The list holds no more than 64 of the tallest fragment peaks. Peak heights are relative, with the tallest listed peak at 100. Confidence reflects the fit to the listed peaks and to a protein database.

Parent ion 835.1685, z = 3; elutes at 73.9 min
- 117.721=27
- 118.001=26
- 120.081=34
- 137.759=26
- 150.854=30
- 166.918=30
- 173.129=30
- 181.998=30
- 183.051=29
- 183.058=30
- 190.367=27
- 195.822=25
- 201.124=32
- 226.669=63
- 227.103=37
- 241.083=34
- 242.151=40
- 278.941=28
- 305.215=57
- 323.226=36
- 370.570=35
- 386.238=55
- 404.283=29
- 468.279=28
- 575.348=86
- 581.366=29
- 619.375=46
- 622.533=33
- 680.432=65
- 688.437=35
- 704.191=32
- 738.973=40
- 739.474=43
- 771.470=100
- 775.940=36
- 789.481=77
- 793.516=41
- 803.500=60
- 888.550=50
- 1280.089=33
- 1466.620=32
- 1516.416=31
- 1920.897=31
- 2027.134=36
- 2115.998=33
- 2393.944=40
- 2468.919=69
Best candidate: [+304.2071]-VGNLTVVGK[+304.2071]EPESILQVL (probable)
Modifications: a TMTpro tag on the N-terminus and a TMTpro tag on K9
Formula: C101[13C]14H197N23[15N]4O33
Calculated mass: 2502.4918 Da
Error: -3.3 ppm
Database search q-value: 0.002
From protein: Aspartate aminotransferase, cytoplasmic (GOT1, P17174)
Measured neutral mass: 2502.484 Da
Specificity: one end was not made by the enzyme
Residues whose order the peaks leave open: G2-N3, V7-K9, P11-L18
Fragment assignments: 305.215 tag ion; 404.283 b1; 575.348 b3; 619.375 internal GK[+304.2071]E; 688.437 b4; 738.973 b9++; 739.474 b9++ M+1; 771.470 b5-H2O; 789.481 b5; 803.500 b10++; 888.550 b6

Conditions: Sample: Homo sapiens. Sample details: strain: LNCaP; material: nuclear lysate. Enzyme: trypsin. Instrument = Orbitrap Exploris 480; fragmentation = HCD.